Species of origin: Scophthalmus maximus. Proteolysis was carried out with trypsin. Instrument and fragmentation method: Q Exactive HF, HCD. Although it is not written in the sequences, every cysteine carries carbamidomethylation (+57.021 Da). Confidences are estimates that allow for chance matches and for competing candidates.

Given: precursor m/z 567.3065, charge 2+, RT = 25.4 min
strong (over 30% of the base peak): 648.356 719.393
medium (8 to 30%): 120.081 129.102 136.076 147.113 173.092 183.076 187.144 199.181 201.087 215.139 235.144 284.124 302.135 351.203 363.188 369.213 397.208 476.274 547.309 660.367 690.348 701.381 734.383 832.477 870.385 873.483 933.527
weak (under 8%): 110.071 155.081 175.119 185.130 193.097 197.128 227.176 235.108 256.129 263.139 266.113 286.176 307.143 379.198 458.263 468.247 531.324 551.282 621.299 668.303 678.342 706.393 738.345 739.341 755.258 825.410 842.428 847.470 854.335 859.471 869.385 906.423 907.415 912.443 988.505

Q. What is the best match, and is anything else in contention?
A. EATLATALSEK
Estimated probability: 99%

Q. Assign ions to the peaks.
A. y1-H2O (129.102), y1 (147.113), a2 (173.092), b2-H2O (183.076), int. LA (185.130), int. TL-CO (187.144), int. TL-H2O (197.128), b2 (201.087), int. TL (215.139), b3-H2O (284.124), int. ATL (286.176), b3 (302.135), y3 (363.188), b4-H2O (397.208), y4-H2O (458.263), b5-H2O (468.247), y4 (476.274), y5 (547.309), y6 (648.356), y7-H2O (701.381), y7 (719.393), y8 (832.477), y9 (933.527)
Likely interfering peptide: FDGGVEAIATR/2 at m/z 568.29, with y1 (175.119), y5 (531.324), y6 (660.367), y9 (873.483), y10 (988.505)